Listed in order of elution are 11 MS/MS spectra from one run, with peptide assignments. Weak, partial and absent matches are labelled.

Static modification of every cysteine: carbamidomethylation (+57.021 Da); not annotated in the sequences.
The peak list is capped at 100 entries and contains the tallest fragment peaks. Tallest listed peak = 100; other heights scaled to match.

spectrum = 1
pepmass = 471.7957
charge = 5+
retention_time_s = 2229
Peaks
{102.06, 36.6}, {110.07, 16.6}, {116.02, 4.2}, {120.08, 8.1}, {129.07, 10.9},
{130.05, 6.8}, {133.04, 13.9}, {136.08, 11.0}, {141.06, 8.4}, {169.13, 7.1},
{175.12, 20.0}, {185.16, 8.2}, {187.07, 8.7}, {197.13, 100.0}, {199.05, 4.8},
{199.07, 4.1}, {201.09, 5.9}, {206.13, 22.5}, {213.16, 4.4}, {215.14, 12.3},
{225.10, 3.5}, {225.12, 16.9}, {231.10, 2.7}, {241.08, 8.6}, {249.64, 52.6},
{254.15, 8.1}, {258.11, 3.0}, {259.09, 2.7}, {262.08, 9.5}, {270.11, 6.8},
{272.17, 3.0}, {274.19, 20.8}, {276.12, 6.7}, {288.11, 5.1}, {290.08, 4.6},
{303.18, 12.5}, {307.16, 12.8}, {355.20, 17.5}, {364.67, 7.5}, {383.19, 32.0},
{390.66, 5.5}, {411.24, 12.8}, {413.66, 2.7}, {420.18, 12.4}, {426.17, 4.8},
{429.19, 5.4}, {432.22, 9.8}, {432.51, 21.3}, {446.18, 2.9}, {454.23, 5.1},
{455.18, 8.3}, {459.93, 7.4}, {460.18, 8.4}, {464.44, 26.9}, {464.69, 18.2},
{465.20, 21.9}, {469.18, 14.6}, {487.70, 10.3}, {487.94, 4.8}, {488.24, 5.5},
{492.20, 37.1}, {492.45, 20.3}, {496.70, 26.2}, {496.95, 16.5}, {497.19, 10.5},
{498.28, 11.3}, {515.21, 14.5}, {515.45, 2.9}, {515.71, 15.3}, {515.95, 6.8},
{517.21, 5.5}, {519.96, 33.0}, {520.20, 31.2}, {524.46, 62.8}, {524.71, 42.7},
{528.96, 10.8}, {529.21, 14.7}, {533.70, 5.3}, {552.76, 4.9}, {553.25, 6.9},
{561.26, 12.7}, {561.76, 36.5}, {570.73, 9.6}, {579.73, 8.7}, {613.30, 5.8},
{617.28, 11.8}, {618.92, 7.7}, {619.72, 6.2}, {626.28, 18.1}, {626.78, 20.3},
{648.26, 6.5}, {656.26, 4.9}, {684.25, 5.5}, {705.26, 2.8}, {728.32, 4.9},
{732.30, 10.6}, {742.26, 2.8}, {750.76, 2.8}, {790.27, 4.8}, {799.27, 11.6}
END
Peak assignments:
175.12  y1
274.19  y2
411.24  y3
206.13  y3 2+
498.28  y4
249.64  y4 2+
613.30  y5
307.16  y5 2+
728.32  y6
364.67  y6 2+
429.19  y7 2+
515.21  y9 2+
579.73  y10 2+
648.26  y11 2+
432.51  y11 3+
618.92  y15 3+
420.18  y7-H2O 2+
570.73  y10-H2O 2+
225.12  b2-H2O
464.69  b7-NH3 2+
102.06  a1
215.14  a2
110.07  immonium H
133.04  immonium C(cam)
Likeliest peptide: ELEECQRN[Deamidated]HEGDEDDSHVR, probability 65%; or ELEECQ[Deamidated]RNHEGDEDDSHVR, probability 30%
The fragments leave the site open.
From protein: E3 ubiquitin-protein ligase CHIP (STUB1, Q9UNE7); Residues: 176-194; Organism: Homo sapiens; Precursor neutral mass: 2353.942 Da

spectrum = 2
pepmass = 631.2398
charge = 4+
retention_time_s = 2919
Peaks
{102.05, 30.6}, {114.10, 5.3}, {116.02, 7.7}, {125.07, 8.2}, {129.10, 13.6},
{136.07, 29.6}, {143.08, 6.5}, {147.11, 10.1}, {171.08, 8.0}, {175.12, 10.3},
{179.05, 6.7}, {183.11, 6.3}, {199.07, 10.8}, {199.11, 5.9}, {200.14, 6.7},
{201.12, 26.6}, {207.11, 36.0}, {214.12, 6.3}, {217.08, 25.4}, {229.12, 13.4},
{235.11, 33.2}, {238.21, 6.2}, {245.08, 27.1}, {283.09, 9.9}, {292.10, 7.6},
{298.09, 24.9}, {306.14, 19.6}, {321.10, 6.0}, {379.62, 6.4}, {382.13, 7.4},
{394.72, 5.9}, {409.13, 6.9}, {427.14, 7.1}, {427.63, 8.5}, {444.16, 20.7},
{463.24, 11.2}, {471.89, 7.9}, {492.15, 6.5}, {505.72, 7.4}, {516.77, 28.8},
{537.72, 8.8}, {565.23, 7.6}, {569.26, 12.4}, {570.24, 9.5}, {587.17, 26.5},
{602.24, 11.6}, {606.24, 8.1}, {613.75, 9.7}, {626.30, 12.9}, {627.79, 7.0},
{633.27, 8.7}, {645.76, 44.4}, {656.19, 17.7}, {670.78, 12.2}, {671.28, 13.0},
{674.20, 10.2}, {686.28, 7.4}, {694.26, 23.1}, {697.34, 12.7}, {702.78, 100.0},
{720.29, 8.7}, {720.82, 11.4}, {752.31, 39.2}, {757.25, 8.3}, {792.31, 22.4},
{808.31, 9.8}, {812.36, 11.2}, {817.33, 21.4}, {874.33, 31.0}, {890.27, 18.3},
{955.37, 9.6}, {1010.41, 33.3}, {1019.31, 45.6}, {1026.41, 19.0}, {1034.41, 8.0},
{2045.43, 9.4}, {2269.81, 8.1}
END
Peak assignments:
147.11  y1
463.24  y3
626.30  y4
697.34  y5
812.36  y6
537.72  y8 2+
602.24  y9 2+
645.76  y10 2+
702.78  y11 2+
752.31  y12 2+
874.33  y14 2+
298.09  b2
427.14  b3
587.17  b4
674.20  b5
890.27  b7
1019.31  b8
129.10  y1-H2O
505.72  y8-CH4SO 2+
570.24  y9-CH4SO 2+
613.75  y10-CH4SO 2+
670.78  y11-CH4SO 2+
694.26  y11-NH3 2+
808.31  y13-NH3 2+
409.13  b3-H2O
656.19  b5-H2O
199.07  int TD-H2O
201.12  int EV-CO
207.11  int AY-CO
214.12  int VN
217.08  int TD
229.12  int EV
235.11  int AY
245.08  int DE
102.05  immonium E
136.07  immonium Y
671.28  y11-CH4SO 2+ isotope
Likeliest peptide: HCECSTDEVNSEDM[Oxidation]DAYCRK, probability 99%
Error: +2.0 ppm; Explained intensity: 65%; Bonds covered: 16 of 19; From protein: Integrin beta-1 (ITGB1, P05556); Residues: 499-518; Organism: Homo sapiens; Precursor neutral mass: 2520.930 Da

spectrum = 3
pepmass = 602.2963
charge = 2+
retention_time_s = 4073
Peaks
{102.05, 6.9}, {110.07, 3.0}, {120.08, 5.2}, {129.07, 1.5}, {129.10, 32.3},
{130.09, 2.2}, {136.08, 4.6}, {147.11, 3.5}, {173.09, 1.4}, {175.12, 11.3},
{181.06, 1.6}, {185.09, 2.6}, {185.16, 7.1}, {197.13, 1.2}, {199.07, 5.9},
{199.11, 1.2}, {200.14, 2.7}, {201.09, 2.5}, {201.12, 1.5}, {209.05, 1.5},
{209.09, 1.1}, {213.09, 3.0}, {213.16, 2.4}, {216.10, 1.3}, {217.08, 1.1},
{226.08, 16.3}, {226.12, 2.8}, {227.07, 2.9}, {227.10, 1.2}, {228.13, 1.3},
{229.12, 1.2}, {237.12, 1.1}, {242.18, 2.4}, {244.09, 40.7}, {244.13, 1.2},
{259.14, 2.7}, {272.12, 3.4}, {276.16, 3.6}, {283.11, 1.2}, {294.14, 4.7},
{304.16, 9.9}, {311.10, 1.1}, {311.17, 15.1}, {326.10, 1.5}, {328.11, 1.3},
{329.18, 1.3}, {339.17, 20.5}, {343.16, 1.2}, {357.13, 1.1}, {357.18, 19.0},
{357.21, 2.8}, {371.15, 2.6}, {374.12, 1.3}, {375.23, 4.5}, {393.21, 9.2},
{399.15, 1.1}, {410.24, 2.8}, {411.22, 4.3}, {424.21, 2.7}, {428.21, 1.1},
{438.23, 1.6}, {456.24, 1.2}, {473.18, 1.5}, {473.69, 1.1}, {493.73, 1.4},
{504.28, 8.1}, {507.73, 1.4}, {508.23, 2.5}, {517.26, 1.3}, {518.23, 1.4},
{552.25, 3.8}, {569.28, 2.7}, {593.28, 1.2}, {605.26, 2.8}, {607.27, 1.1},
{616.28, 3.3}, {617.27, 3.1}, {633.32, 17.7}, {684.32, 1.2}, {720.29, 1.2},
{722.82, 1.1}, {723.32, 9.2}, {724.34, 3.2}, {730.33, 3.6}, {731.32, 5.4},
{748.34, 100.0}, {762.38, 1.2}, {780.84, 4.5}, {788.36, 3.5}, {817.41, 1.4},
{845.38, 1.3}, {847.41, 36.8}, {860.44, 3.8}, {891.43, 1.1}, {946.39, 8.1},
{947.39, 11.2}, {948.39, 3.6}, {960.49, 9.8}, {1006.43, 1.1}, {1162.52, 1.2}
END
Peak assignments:
175.12  y1
276.16  y2
375.23  y3
504.28  y4
633.32  y5
748.34  y6
847.41  y7
424.21  y7 2+
960.49  y8
244.09  b2
357.18  b3
456.24  b4
259.14  y2-NH3
730.33  y6-H2O
731.32  y6-NH3
226.08  b2-H2O
227.07  b2-NH3
339.17  b3-H2O
438.23  b4-H2O
102.05  a1
216.10  a2
329.18  a3
185.16  int LV-CO
200.14  int NL-CO
201.12  int VT
213.16  int LV
228.13  int NL
229.12  int EV
374.12  int N[Deamidated]EE
473.18  int VN[Deamidated]EE
Likeliest peptide: ENLVN[Deamidated]EEVTR, probability 99%
Error: +0.1 ppm; Explained intensity: 59%; Bonds covered: 8 of 9; From protein: Cell adhesion molecule CEACAM7 (CEACAM7, Q14002); Residues: 128-137; Organism: Homo sapiens; Precursor neutral mass: 1202.578 Da

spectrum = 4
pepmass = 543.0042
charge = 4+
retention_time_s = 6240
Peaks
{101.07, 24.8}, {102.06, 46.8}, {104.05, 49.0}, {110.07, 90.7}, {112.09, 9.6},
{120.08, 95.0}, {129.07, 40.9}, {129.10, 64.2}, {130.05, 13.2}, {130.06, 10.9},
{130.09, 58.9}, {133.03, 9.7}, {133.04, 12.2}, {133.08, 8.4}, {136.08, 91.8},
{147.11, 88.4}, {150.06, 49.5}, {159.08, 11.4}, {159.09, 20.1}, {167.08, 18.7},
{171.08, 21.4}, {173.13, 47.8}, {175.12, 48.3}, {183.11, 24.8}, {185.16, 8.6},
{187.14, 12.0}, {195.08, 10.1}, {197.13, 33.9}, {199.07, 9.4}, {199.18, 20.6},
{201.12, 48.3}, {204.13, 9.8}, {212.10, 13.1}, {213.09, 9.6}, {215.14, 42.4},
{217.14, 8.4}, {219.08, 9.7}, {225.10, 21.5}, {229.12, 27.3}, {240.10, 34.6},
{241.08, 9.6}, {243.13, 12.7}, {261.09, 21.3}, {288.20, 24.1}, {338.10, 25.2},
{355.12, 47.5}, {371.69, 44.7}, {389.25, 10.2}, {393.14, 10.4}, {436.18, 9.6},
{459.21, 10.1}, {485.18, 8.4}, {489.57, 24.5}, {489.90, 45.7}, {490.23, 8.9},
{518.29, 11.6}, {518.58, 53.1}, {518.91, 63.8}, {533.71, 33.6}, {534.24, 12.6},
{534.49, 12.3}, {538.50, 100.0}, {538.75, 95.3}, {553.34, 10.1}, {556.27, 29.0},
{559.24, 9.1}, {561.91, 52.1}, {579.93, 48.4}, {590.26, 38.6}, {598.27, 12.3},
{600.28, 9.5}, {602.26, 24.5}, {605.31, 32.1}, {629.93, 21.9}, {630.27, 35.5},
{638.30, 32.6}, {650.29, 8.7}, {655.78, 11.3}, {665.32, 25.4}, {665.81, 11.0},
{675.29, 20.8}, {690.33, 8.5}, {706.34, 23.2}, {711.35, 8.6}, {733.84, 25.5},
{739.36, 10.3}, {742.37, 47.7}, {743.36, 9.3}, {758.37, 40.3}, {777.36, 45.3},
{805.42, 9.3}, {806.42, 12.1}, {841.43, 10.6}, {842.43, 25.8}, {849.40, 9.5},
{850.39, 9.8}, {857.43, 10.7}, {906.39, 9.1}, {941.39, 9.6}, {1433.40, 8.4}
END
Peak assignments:
147.11  y1
605.31  y5
742.37  y6
371.69  y6 2+
841.43  y7
665.32  y11 2+
733.84  y12 2+
489.57  y12 3+
777.36  y13 2+
518.58  y13 3+
556.27  y14 3+
638.30  y16 3+
129.10  y1-H2O
130.09  y1-NH3
240.10  b2-NH3
355.12  b3-NH3
485.18  b4-H2O
598.27  b5-H2O
533.71  b9-H2O 2+
590.26  b10-H2O 2+
655.78  b11-H2O 2+
101.07  a1
538.50  precursor-H2O 4+
538.75  precursor-NH3 4+
102.06  immonium E
104.05  immonium M
110.07  immonium H
518.91  y13 3+ isotope
Likeliest peptide: QQDMISHDELMVHEETVK, probability 99%
Error: -0.1 ppm; Explained intensity: 45%; Bonds covered: 9 of 17; From protein: Zinc finger protein 148 (ZNF148, Q9UQR1); Residues: 71-88; Organism: Homo sapiens; Precursor neutral mass: 2167.988 Da

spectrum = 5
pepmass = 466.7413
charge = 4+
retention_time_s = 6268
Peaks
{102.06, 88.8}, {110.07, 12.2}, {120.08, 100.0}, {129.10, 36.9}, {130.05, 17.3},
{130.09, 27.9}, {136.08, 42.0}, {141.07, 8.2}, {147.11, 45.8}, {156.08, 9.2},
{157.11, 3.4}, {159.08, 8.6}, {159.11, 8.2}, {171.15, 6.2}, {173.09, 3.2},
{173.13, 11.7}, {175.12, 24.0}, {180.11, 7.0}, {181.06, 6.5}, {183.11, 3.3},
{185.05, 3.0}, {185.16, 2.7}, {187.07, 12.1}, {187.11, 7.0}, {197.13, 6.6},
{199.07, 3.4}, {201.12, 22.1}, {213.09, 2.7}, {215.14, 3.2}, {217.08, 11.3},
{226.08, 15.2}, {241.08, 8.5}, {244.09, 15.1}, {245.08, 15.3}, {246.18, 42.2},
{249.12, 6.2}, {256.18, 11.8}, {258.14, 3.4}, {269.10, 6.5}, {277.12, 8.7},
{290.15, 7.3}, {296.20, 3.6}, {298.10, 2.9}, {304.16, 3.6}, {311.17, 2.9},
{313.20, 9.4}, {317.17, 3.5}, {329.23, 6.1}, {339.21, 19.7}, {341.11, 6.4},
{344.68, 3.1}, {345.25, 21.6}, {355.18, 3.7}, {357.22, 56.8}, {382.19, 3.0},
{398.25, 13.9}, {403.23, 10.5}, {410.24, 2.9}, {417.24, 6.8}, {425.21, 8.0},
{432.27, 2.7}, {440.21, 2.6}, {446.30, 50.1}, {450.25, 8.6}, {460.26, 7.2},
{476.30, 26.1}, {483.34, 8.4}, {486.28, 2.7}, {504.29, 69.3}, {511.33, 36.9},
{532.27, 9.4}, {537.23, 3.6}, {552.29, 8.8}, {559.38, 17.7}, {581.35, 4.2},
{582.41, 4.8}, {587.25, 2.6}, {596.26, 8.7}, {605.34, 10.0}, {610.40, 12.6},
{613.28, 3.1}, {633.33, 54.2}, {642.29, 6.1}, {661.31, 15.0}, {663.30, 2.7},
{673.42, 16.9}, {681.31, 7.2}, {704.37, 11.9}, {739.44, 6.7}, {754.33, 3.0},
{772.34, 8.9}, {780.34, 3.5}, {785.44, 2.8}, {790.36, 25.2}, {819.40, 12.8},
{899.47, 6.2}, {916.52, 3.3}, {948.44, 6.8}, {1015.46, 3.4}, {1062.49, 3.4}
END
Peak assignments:
147.11  y1
246.18  y2
345.25  y3
173.13  y3 2+
446.30  y4
559.38  y5
673.42  y6
916.52  y8
256.18  b2
357.22  b3
504.29  b4
633.33  b5
317.17  b5 2+
704.37  b6
819.40  b7
948.44  b8
1062.49  b9
596.26  b10 2+
129.10  y1-H2O
130.09  y1-NH3
215.14  y4-NH3 2+
785.44  y7-NH3
899.47  y8-NH3
450.25  y8-NH3 2+
120.08  b2-NH3 2+
339.21  b3-H2O
486.28  b4-H2O
587.25  b10-H2O 2+
329.23  a3
476.30  a4
605.34  a5
159.08  int AD-CO
183.11  int VT-H2O
187.07  int AD
201.12  int VT
217.08  int DE-CO
226.08  int EN-H2O
244.09  int EN
245.08  int DE
249.12  int TF
277.12  int FE
102.06  immonium E
Likeliest peptide: RVTFEADENENITVVK, probability 99%
Error: -0.7 ppm; Explained intensity: 66%; Bonds covered: 14 of 15; From protein: MICOS complex subunit MIC19 (CHCHD3, Q9NX63); Residues: 9-24; Organism: Homo sapiens; Precursor neutral mass: 1862.936 Da

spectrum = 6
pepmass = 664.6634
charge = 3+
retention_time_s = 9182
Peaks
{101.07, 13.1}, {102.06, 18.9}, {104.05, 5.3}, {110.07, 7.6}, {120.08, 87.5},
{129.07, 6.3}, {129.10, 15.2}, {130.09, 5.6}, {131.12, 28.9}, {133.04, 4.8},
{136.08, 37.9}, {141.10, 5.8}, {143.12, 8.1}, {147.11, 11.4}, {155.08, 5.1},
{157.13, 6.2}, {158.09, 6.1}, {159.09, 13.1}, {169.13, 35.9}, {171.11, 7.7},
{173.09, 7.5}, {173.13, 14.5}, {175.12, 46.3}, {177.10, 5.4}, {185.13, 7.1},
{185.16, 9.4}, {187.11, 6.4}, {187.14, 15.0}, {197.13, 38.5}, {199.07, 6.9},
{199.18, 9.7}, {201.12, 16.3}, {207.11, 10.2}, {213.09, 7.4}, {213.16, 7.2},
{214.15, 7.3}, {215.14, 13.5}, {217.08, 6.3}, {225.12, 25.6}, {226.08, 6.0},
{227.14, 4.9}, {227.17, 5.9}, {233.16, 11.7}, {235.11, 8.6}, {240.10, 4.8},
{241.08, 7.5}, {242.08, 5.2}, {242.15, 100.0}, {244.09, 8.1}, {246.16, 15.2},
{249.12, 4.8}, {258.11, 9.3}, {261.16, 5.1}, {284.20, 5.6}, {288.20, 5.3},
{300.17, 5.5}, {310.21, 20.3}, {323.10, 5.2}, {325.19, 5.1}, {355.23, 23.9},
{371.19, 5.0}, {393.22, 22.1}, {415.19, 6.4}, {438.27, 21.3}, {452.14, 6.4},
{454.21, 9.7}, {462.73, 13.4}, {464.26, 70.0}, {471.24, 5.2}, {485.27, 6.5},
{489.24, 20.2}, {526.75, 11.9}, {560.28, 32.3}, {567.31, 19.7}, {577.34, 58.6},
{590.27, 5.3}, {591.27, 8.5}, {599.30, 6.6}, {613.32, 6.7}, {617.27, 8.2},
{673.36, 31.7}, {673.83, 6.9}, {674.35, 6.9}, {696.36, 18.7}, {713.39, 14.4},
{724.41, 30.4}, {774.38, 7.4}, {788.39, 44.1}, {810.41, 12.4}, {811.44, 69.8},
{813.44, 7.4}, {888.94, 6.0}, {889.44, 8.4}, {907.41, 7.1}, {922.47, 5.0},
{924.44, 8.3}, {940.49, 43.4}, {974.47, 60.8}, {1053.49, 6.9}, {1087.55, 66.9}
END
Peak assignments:
175.12  y1
246.16  y2
393.22  y3
464.26  y4
577.34  y5
724.41  y6
811.44  y7
940.49  y8
197.13  b2
310.21  b3
438.27  b4
567.31  b5
696.36  b6
810.41  b7
924.44  b8
158.09  y1-NH3
922.47  y8-H2O
889.44  y15-H2O 2+
907.41  b8-NH3
169.13  a2
371.19  int LQE
101.07  immonium Q
102.06  immonium E
120.08  immonium F
Likeliest peptide: PVLQEENNQESFIAFAR, probability 99%
Error: -3.3 ppm; Explained intensity: 41%; Bonds covered: 15 of 16; From protein: Elongation factor-like GTPase 1 (EFL1, Q7Z2Z2); Residues: 494-510; Organism: Homo sapiens; Precursor neutral mass: 1990.968 Da

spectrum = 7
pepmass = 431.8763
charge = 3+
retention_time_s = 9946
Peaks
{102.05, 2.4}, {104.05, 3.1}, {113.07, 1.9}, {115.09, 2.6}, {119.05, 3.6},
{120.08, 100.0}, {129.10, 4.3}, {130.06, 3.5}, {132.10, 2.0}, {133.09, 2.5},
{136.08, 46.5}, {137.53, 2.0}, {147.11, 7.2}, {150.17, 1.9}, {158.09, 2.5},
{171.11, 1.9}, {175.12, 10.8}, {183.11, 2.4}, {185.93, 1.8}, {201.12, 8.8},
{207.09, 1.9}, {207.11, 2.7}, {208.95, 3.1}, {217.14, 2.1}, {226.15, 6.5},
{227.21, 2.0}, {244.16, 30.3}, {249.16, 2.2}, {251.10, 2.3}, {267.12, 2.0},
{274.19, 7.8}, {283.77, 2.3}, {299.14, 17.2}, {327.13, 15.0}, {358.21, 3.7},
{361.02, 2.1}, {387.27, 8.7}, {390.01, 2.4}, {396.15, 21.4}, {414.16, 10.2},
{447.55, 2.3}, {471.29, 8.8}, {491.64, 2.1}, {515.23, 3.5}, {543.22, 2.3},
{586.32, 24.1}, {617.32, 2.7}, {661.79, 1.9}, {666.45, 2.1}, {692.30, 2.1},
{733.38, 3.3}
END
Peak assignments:
147.11  y1
244.16  y2
358.21  y3
471.29  y4
586.32  y5
733.38  y6
327.13  b2
414.16  b3
129.10  y1-H2O
226.15  y2-H2O
396.15  b3-H2O
543.22  b4-H2O
299.14  a2
251.10  int YS
120.08  immonium F
136.08  immonium Y
Likeliest peptide: YYSFFDLNPK, probability 99%
Error: -0.5 ppm; Explained intensity: 73%; Bonds covered: 8 of 9; Precursor neutral mass: 1292.607 Da

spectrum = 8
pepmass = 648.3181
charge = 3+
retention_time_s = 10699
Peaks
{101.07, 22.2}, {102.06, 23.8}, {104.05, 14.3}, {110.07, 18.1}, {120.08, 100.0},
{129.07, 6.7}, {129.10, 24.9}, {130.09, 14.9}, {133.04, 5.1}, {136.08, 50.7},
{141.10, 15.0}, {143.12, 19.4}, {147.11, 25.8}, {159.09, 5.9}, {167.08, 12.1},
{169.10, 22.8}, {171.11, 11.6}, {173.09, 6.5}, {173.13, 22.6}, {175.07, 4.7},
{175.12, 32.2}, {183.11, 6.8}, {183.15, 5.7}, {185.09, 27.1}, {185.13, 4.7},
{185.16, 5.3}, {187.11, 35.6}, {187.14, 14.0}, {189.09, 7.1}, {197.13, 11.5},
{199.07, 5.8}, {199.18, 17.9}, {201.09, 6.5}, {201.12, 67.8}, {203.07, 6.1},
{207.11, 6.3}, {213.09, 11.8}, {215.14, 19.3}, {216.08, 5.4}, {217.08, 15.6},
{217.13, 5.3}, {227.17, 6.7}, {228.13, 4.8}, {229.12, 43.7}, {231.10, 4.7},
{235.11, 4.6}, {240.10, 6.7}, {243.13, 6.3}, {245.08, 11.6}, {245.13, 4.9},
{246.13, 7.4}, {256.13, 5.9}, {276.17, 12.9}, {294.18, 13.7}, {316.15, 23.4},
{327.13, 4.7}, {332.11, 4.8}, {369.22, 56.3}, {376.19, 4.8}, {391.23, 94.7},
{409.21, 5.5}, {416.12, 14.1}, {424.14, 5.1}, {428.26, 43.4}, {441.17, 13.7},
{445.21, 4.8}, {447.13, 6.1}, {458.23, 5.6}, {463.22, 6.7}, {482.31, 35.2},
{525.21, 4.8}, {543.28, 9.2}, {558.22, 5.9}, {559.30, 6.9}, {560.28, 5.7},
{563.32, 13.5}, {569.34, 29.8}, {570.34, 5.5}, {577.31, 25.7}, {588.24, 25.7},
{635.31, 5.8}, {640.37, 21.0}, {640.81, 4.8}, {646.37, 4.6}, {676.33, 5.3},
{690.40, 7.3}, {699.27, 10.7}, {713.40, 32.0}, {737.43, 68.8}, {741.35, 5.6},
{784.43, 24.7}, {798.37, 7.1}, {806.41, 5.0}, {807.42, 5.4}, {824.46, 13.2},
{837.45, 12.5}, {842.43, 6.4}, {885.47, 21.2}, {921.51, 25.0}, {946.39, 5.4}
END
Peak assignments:
175.12  y1
482.31  y4
569.34  y5
640.37  y6
737.43  y7
369.22  y7 2+
824.46  y8
921.51  y9
229.12  b2
376.19  b3
463.22  b4
276.17  y5-H2O 2+
445.21  b4-H2O
201.12  a2
256.13  int SPA
316.15  int SLD
332.11  int DSE
447.13  int DSED
102.06  immonium E
120.08  immonium F
Likeliest peptide: DLFSLDSEDPSPASPPLR, probability 99%
Error: +0.2 ppm; Explained intensity: 36%; Bonds covered: 10 of 17; From protein: PAXIP1-associated glutamate-rich protein 1 (PAGR1, Q9BTK6); Residues: 224-241; Organism: Homo sapiens; Precursor neutral mass: 1941.932 Da

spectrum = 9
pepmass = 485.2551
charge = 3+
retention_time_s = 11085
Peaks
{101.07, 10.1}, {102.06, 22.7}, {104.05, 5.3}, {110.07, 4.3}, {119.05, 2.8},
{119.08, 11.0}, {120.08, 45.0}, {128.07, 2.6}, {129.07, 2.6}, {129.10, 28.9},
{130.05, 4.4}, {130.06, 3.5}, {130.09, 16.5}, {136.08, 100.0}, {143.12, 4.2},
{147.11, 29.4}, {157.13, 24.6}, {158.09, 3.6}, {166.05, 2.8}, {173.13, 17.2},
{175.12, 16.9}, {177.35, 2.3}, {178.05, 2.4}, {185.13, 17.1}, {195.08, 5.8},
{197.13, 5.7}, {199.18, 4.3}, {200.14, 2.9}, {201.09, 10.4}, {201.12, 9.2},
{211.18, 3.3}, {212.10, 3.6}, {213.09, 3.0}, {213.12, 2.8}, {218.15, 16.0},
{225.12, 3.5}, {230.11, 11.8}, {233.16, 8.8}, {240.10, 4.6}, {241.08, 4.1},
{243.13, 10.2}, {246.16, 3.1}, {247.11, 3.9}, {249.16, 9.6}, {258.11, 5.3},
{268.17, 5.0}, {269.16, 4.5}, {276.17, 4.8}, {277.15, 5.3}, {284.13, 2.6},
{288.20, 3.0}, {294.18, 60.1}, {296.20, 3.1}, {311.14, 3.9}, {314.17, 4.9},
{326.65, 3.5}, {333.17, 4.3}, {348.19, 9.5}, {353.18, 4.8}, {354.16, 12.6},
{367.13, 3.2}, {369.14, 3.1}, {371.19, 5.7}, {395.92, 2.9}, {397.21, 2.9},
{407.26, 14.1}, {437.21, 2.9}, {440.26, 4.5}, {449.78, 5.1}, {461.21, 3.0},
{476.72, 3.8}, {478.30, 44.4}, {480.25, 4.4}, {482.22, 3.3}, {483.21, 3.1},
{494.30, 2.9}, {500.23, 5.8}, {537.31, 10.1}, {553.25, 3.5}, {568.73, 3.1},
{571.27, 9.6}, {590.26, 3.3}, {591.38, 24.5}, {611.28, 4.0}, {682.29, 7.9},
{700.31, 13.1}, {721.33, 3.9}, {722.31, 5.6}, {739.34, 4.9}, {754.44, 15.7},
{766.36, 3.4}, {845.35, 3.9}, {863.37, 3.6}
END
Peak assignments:
147.11  y1
294.18  y2
407.26  y3
478.30  y4
591.38  y5
296.20  y5 2+
754.44  y6
258.11  b2
371.19  b3
500.23  b4
571.27  b5
700.31  b6
863.37  b7
129.10  y1-H2O
130.09  y1-NH3
276.17  y2-H2O
277.15  y2-NH3
240.10  b2-H2O
241.08  b2-NH3
353.18  b3-H2O
354.16  b3-NH3
482.22  b4-H2O
483.21  b4-NH3
553.25  b5-H2O
101.07  a1
230.11  a2
157.13  int LA-CO
185.13  int LA
201.09  int EA
225.12  int EL-H2O
243.13  int EL
314.17  int LEA
348.19  int YLA
102.06  immonium E
120.08  immonium F
136.08  immonium Y
Likeliest peptide: QELEAEYLAIFK, probability 99%
Error: -4.5 ppm; Explained intensity: 68%; Bonds covered: 10 of 11; Precursor neutral mass: 1452.743 Da

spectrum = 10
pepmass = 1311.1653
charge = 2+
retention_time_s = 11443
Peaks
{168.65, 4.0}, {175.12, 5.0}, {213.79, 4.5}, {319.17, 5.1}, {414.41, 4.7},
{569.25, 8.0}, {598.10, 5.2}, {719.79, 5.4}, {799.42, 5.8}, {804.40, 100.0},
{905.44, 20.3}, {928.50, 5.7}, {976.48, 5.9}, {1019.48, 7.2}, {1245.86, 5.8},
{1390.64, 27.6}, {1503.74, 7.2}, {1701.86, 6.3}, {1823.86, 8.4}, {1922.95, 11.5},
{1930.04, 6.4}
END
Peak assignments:
175.12  y1
319.17  y3
804.40  y8
905.44  y9
976.48  y10
1390.64  y14
1503.74  y15
799.42  b8
569.25  b6-H2O
Likeliest peptide: VDGN[Deamidated]SLIVGYVIGTQQATPGPAYSGR, probability 85%
Error: +1.0 ppm; Explained intensity: 71%; Bonds covered: 8 of 25; From protein: Cell adhesion molecule CEACAM6 (CEACAM6, P40199); Residues: 73-98; Organism: Homo sapiens; Precursor neutral mass: 2620.316 Da

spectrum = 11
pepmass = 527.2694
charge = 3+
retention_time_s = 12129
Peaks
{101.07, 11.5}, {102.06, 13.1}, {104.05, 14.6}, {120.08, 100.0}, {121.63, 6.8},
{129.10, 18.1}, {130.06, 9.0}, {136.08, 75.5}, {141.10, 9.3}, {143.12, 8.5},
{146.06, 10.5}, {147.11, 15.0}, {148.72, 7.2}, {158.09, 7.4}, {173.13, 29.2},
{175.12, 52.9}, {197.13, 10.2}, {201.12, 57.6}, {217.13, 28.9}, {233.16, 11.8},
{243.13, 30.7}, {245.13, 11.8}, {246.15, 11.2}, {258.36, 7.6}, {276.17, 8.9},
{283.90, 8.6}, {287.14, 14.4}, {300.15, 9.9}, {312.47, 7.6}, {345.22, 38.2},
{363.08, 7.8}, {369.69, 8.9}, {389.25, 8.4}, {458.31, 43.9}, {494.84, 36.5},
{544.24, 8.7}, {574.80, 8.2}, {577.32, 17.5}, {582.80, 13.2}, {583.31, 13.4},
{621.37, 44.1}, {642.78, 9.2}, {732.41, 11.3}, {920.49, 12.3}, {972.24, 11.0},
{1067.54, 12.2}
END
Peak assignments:
175.12  y1
246.15  y2
345.22  y3
458.31  y4
621.37  y5
920.49  y8
582.80  y10 2+
287.14  b2
158.09  y1-NH3
732.41  y6-NH3
146.06  a1
217.13  int PF-CO
243.13  int IE
245.13  int PF
101.07  immonium Q
102.06  immonium E
104.05  immonium M
120.08  immonium F
136.08  immonium Y
583.31  y10 2+ isotope
Likeliest peptide: [Acetyl]-MIEPFGNQYIVAR, probability 99%
Error: -0.0 ppm; Explained intensity: 61%; Bonds covered: 8 of 12; From protein: Chloride anion exchanger (SLC26A3, P40879); Residues: 1-13; Organism: Homo sapiens; Precursor neutral mass: 1578.786 Da

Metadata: The sample was prepared from Homo sapiens. Sample details: material: colorectal tissue, microdissected cells (FFPE); clinical group: cancer. The proteins were cleaved with trypsin. Precursors were fragmented using HCD.